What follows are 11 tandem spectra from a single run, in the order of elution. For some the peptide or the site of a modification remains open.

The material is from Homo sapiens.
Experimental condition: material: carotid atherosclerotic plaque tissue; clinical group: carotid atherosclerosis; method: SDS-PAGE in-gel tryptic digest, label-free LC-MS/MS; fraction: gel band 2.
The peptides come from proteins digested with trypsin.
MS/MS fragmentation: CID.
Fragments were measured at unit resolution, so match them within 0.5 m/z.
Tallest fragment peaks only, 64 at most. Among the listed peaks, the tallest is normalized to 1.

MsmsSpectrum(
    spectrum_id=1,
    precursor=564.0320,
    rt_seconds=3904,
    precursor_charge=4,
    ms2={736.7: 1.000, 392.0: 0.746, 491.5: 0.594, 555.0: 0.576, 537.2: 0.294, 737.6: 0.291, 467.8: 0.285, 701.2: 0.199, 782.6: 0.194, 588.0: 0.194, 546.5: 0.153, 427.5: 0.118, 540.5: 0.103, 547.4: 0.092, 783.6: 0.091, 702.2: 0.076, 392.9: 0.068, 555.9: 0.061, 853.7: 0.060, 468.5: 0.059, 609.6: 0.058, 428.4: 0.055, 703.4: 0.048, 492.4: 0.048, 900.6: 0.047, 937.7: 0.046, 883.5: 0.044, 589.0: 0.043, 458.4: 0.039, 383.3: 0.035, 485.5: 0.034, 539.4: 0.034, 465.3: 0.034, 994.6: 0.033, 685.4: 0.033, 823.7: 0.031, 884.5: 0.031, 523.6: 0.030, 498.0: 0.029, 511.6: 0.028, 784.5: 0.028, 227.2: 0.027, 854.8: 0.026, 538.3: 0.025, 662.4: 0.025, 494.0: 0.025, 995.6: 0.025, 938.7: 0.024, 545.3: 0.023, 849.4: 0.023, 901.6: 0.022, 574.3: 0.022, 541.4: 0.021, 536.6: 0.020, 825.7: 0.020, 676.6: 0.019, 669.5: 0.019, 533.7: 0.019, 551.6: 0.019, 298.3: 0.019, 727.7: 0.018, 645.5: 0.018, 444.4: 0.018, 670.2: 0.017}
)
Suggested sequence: not identified
Observed mass: 2252.099 Da

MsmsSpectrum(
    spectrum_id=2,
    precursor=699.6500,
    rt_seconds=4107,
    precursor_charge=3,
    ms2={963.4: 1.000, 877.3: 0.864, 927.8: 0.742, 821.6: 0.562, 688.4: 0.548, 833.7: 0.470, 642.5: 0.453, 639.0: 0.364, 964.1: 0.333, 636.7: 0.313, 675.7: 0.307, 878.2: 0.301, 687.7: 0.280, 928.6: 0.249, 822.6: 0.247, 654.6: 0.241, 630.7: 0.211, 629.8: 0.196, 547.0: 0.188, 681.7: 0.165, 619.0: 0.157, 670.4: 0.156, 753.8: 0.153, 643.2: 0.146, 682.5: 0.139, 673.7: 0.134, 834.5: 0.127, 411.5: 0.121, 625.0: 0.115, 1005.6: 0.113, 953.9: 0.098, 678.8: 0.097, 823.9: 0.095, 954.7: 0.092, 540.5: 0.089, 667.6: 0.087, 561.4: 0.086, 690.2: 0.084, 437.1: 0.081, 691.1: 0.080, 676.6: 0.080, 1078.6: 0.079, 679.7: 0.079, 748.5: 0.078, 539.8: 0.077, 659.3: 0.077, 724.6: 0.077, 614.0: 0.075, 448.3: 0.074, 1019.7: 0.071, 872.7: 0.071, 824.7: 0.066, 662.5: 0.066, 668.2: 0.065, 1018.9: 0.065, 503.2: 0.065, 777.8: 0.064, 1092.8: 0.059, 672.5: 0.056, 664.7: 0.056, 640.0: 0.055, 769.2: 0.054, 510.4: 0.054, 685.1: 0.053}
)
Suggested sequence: ATATSC(cam)RPC(cam)PC(pam)PYIDASR, fair
Observed mass: 2095.928 Da
Fragment matches:
| m/z | ion |
|---|---|
| 411.5 | y7^2 |
| 448.3 | y4 |
| 503.2 | b9^2 |
| 547.0 | y9^2 |
| 561.4 | y5 |
| 629.8 | b11-H2O^2 |
| 639.0 | b11^2 |
| 642.5 | y16^3 |
| 675.7 | y11^2 |
| 687.7 | b12^2 |
| 748.5 | b7 |
| 753.8 | y12^2 |
| 821.6 | y7 |
| 822.6 | y7 isotope |
| 833.7 | y13^2 |
| 877.3 | y14^2 |
| 927.8 | y15^2 |
| 963.4 | y16^2 |
| 1005.6 | b9 |

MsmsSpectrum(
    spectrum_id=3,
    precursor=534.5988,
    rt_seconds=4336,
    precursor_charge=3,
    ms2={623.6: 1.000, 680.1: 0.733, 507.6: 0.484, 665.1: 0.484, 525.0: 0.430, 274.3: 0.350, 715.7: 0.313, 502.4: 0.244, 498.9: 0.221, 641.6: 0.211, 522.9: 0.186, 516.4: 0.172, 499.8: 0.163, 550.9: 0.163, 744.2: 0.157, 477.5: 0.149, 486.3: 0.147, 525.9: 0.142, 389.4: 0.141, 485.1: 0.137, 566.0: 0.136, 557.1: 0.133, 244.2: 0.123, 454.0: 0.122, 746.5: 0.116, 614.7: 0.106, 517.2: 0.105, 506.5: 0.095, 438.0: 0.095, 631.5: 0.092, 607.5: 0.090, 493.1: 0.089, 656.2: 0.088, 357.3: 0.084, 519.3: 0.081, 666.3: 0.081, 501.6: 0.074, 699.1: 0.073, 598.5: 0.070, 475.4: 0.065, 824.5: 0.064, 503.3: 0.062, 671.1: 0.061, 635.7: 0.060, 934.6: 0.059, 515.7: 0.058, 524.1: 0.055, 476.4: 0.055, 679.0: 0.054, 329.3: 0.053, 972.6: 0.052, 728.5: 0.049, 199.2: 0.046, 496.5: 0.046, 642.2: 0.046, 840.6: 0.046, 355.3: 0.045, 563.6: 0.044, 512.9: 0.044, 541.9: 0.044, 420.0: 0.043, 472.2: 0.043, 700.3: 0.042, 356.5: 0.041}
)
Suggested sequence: N(deam)GALDQQKDELDVR, firm
Protein match: Nucleoprotein TPR (TPR, P12270) | Residues: 1585-1598 | Observed mass: 1600.775 Da
Fragment matches:
| m/z | ion |
|---|---|
| 244.2 | b3 |
| 274.3 | y2 |
| 357.3 | b4 |
| 389.4 | y3 |
| 438.0 | y7^2 |
| 454.0 | y11^3 |
| 472.2 | b5 |
| 477.5 | b9-H2O^2 or y12^3 |
| 486.3 | b9^2 |
| 493.1 | y8-H2O^2 |
| 502.4 | y4 |
| 503.3 | y4 isotope |
| 541.9 | b10-H2O^2 |
| 550.9 | b10^2 |
| 557.1 | y9-H2O^2 |
| 566.0 | y9^2 |
| 598.5 | b11-H2O^2 |
| 607.5 | b11^2 |
| 623.6 | y10^2 |
| 631.5 | y5 |
| 665.1 | b12^2 |
| 680.1 | y11^2 |
| 715.7 | y12^2 |
| 744.2 | y13^2 |
| 746.5 | y6 |

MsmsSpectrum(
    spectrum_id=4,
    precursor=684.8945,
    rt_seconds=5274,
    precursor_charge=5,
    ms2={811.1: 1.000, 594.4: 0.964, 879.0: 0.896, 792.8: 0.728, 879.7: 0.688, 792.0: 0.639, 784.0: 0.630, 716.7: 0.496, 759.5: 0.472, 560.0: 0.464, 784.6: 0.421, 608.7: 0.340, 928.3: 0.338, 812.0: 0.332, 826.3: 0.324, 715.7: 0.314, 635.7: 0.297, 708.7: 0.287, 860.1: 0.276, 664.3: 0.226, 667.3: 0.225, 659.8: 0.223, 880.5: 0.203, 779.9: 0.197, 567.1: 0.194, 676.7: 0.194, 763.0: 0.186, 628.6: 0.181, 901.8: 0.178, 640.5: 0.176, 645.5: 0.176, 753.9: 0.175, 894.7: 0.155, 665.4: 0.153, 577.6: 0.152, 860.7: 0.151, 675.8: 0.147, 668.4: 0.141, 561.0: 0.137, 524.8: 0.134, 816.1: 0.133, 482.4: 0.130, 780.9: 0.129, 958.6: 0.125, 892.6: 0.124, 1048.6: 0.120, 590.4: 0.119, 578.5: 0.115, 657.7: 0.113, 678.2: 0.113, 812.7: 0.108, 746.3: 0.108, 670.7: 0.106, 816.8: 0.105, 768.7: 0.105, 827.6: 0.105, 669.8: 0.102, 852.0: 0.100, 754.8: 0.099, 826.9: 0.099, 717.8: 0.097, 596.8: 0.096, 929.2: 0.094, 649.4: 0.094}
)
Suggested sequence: not identified
Observed mass: 3419.436 Da

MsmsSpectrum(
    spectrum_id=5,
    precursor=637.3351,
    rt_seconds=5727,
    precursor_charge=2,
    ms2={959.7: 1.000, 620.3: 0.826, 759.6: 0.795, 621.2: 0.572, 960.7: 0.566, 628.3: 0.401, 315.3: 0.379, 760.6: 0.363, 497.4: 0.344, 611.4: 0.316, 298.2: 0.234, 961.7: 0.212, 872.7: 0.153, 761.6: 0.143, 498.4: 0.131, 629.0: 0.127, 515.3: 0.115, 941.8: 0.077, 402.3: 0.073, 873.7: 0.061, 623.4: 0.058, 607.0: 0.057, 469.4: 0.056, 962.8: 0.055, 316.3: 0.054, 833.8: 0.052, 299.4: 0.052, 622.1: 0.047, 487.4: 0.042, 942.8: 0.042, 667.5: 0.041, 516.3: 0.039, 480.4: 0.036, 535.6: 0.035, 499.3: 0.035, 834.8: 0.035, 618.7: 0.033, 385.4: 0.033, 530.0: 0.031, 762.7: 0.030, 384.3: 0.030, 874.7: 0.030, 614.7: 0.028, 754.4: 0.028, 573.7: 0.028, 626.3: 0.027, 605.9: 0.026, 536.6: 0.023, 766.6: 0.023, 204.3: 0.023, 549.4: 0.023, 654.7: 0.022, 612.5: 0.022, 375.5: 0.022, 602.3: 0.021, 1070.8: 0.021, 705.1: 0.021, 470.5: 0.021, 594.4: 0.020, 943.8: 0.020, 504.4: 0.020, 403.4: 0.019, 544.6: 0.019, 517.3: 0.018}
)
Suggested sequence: WQSIPLC(pam)VEK, good
Protein match: Complement factor H (CFH, P08603) | Residues: 858-867 | Observed mass: 1272.656 Da
Fragment matches:
| m/z | ion |
|---|---|
| 298.2 | b2-NH3 |
| 315.3 | b2 |
| 375.5 | y3 |
| 384.3 | b3-H2O |
| 385.4 | b3-NH3 |
| 402.3 | b3 |
| 403.4 | b3 isotope |
| 480.4 | y8^2 |
| 487.4 | a4 |
| 497.4 | b4-H2O |
| 515.3 | b4 |
| 516.3 | b4 isotope |
| 549.4 | y4 |
| 594.4 | b5-H2O |
| 612.5 | b5 |
| 628.3 | prec-H2O^2 |
| 759.6 | y6 |
| 760.6 | y6 isotope |
| 872.7 | y7 |
| 873.7 | y7 isotope |
| 941.8 | y8-H2O |
| 942.8 | y8-H2O isotope |
| 959.7 | y8 |
| 960.7 | y8 isotope |

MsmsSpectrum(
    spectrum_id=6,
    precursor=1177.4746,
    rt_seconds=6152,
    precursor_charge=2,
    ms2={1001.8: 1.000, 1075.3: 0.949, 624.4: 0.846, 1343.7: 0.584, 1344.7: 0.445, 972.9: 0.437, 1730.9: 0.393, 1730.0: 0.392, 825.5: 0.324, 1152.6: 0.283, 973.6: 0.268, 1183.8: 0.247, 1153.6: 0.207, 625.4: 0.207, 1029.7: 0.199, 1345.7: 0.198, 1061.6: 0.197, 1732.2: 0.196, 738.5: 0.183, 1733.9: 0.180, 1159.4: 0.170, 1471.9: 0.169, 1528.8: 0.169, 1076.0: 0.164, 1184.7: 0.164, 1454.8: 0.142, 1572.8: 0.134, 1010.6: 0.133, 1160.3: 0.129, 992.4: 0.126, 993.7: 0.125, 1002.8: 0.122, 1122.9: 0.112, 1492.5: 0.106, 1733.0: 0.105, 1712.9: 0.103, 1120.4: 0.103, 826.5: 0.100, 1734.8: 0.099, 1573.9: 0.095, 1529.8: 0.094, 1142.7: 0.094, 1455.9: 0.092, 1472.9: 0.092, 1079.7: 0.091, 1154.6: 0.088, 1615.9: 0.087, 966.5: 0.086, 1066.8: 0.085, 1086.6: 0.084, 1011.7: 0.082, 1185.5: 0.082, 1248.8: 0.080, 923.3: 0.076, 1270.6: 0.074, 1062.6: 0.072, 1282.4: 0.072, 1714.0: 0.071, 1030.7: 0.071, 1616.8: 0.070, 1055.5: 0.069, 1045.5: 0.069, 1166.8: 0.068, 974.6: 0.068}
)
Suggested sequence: GFFGPDC(cam)TQC(cam)PGGFSNPC(cam)YGK selected as M+1, speculative / GFFGPDC(cam)TQC(cam)PGGFSN(deam)PC(cam)YGK, speculative / GFFGPDC(cam)TQ(deam)C(cam)PGGFSNPC(cam)YGK, speculative
Observed mass: 2352.935 Da (M+1 peak)
Fragment matches, taking the likeliest candidate:
| m/z | ion |
|---|---|
| 624.4 | y5 |
| 625.4 | y5 isotope |
| 738.5 | y6 |
| 825.5 | y7 |
| 826.5 | y7 isotope |
| 972.9 | y8 or y17^2 |
| 992.4 | b9-H2O |
| 993.7 | b9-NH3 |
| 1001.8 | y18^2 |
| 1010.6 | b9 |
| 1011.7 | b9 isotope |
| 1029.7 | y9 |
| 1030.7 | y9 isotope |
| 1075.3 | y19^2 |
| 1086.6 | y10 |
| 1152.6 | b10-H2O |
| 1166.8 | y11-NH3 |
| 1183.8 | y11 |
| 1184.7 | y11 isotope |
| 1343.7 | y12 |
| 1344.7 | y12 isotope |
| 1454.8 | y13-NH3 |
| 1455.9 | y13-NH3 isotope |
| 1471.9 | y13 |
| 1472.9 | y13 isotope |
| 1528.8 | b14 |
| 1529.8 | b14 isotope |
| 1572.8 | y14 |
| 1573.9 | y14 isotope |
| 1615.9 | b15 |
| 1616.8 | b15 isotope |
| 1712.9 | b16-NH3 |
| 1714.0 | b16-NH3 isotope |
| 1730.0 | b16 |
| 1730.9 | b16 isotope |

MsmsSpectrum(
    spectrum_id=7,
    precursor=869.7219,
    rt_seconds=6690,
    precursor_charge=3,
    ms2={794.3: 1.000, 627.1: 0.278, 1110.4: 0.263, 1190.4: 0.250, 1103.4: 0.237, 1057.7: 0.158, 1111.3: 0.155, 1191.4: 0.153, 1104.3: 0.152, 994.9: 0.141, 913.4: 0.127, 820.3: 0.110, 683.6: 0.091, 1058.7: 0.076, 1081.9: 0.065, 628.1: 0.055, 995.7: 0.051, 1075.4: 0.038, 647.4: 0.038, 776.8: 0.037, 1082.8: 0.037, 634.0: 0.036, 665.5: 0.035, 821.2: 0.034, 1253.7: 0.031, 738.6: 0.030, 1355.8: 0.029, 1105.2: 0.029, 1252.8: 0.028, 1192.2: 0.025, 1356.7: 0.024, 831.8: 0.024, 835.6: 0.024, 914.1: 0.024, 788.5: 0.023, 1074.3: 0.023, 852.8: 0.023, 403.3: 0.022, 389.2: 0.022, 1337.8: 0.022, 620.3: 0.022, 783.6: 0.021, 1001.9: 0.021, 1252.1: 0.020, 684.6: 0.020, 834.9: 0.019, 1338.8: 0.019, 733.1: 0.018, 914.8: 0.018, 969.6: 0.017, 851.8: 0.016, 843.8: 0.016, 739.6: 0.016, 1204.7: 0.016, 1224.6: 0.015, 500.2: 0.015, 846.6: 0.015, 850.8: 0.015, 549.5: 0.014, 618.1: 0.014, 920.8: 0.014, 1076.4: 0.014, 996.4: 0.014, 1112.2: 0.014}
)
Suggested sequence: DLC(cam)GC(pam)YSVSSVLPGC(cam)AEPWNHGK, fair
Observed mass: 2606.144 Da
Fragment matches:
| m/z | ion |
|---|---|
| 389.2 | b3 |
| 620.3 | b5 |
| 627.1 | y11^2 |
| 683.6 | y12^2 |
| 738.6 | y6 |
| 739.6 | y6 isotope |
| 820.3 | y15^2 |
| 835.6 | b15^2 |
| 913.4 | y17^2 |
| 994.9 | y18^2 |
| 1110.4 | y20^2 |
| 1190.4 | y21^2 |

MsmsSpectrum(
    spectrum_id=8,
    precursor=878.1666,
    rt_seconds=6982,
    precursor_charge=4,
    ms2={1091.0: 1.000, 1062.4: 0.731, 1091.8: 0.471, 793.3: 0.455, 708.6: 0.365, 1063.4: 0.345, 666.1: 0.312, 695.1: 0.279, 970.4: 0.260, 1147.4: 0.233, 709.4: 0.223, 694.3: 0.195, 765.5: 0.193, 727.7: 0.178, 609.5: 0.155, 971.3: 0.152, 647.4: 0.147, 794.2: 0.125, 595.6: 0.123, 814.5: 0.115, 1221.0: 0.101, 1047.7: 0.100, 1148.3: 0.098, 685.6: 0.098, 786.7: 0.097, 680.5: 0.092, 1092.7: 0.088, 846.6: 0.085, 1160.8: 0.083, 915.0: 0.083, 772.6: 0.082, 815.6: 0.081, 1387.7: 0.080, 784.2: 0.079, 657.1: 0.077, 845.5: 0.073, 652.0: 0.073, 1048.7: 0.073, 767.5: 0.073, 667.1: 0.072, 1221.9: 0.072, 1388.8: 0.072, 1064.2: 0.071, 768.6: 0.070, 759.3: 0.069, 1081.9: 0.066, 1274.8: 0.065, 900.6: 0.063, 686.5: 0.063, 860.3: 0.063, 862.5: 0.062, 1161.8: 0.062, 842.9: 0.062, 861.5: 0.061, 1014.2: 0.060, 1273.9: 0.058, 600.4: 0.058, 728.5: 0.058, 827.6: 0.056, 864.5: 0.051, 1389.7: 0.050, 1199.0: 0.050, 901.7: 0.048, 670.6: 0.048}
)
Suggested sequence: AHME(me)DSC(cam)PQFLGPSPLVIPMNHETDVNFQGK, speculative / AHMED(me)SC(cam)PQFLGPSPLVIPMNHETDVNFQGK, speculative
The fragments leave the site open.
Observed mass: 3508.637 Da
Fragment matches, taking the likeliest candidate:
| m/z | ion |
|---|---|
| 609.5 | b10^2 |
| 647.4 | y17^3 |
| 666.1 | b11^2 |
| 694.3 | b12^2 |
| 708.6 | y19^3 |
| 727.7 | y20^3 |
| 786.7 | b14^2 |
| 970.4 | y17^2 |
| 1062.4 | y19^2 |
| 1091.0 | y20^2 |
| 1147.4 | y21^2 |
| 1221.0 | y22^2 |
| 1387.7 | b12 |
| 1388.8 | b12 isotope |

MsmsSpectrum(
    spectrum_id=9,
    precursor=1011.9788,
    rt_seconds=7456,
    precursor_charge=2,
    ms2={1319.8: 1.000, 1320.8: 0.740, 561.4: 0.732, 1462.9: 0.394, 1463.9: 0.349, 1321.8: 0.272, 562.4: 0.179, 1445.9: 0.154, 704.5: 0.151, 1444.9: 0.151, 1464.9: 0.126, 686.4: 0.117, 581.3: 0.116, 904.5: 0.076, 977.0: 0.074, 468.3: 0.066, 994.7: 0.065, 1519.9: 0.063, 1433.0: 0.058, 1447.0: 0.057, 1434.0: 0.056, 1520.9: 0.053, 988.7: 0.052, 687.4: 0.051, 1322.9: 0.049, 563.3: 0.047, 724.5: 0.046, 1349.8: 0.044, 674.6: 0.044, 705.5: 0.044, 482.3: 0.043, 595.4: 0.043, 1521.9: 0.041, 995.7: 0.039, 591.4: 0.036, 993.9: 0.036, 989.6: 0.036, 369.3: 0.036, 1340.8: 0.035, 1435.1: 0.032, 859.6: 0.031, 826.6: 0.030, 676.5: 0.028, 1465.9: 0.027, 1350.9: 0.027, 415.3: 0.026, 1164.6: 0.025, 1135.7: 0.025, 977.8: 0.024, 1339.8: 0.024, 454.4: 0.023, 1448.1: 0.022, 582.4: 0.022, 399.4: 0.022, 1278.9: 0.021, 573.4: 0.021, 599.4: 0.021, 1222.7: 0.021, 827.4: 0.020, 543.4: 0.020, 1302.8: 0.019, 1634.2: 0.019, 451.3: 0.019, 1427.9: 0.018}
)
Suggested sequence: no peptide assigned
Observed mass: 2021.943 Da

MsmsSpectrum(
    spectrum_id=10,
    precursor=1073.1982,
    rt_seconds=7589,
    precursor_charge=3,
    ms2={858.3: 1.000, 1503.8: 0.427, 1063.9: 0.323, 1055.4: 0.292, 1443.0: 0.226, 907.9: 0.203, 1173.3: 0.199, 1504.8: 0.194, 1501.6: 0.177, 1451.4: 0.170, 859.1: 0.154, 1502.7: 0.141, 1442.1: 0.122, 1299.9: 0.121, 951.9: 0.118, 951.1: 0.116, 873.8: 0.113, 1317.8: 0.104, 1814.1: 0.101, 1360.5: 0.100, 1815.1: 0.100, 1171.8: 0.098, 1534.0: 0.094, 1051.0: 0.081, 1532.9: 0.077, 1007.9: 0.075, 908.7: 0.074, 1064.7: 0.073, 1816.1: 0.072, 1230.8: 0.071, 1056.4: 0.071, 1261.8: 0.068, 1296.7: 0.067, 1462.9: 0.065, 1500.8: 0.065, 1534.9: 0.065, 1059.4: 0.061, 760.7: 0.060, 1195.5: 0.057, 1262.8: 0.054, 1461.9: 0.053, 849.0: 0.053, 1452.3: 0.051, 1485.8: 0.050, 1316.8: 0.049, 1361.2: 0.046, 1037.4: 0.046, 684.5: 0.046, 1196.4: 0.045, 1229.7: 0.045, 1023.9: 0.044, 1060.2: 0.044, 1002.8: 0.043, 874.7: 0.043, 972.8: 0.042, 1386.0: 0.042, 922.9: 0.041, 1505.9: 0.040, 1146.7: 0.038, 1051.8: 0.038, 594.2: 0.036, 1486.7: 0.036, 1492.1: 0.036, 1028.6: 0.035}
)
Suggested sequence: ANQAIQMAC(cam)Q(deam)SLGEPGC(cam)TQAQVLSAATIVAK, tentative / ANQAIQMAC(cam)QSLGEPGC(cam)TQ(deam)AQVLSAATIVAK, speculative / AN(deam)QAIQMAC(cam)QSLGEPGC(cam)TQAQVLSAATIVAK, speculative / ANQ(deam)AIQMAC(cam)QSLGEPGC(cam)TQAQVLSAATIVAK, speculative
The fragments leave the site open.
Protein match: Talin-1 (TLN1, Q9Y490) | Residues: 1470-1500 | Observed mass: 3216.573 Da
Fragment matches, taking the likeliest candidate:
| m/z | ion |
|---|---|
| 760.7 | y8 |
| 849.0 | y17-H2O^2 |
| 858.3 | y17^2 |
| 873.8 | y9 |
| 874.7 | y9 isotope |
| 951.1 | y19^2 or b18-H2O^2 |
| 972.8 | y10 |
| 1007.9 | y20^2 |
| 1171.8 | y12 |
| 1173.3 | b22^2 |
| 1229.7 | b23^2 |
| 1296.7 | y25^2 |
| 1299.9 | y13 |
| 1317.8 | b12 |
| 1451.4 | b28^2 |
| 1485.8 | b14-H2O |
| 1500.8 | b29^2 |
| 1503.8 | b14 |
| 1504.8 | b14 isotope |

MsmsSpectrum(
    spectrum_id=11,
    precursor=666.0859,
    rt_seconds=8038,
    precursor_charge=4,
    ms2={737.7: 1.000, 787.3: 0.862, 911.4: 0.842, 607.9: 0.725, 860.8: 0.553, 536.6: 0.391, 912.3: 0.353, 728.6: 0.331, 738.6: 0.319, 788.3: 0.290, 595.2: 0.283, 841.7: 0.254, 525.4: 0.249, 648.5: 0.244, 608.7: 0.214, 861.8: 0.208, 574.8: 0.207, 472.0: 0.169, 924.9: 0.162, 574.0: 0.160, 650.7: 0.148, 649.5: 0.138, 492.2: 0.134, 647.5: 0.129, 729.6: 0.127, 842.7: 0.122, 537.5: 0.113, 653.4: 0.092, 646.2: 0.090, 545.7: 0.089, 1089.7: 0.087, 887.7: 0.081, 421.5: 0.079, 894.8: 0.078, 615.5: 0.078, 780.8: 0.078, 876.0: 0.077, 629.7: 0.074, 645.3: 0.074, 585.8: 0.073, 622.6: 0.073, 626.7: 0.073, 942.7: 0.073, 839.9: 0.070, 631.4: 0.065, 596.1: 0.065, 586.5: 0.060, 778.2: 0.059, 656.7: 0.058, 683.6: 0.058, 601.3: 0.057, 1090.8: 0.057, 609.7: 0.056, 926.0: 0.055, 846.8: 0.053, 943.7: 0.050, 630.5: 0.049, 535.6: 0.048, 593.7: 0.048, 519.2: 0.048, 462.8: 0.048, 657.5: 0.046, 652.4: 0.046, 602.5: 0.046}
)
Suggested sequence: KIEDELITFVC(pam)ETASATC(cam)PVVHK, tentative
Observed mass: 2660.314 Da
Fragment matches:
| m/z | ion |
|---|---|
| 472.0 | b8^2 |
| 492.2 | y13^3 |
| 525.4 | y14^3 |
| 545.7 | b9^2 |
| 595.2 | b10^2 |
| 607.9 | y16^3 |
| 615.5 | b5 |
| 650.7 | y12^2 |
| 728.6 | b6 |
| 729.6 | b6 isotope |
| 737.7 | y13^2 |
| 787.3 | y14^2 |
| 841.7 | b7 |
| 842.7 | b7 isotope |
| 860.8 | y15^2 |
| 942.7 | b8 |
| 943.7 | b8 isotope |
| 1089.7 | b9 |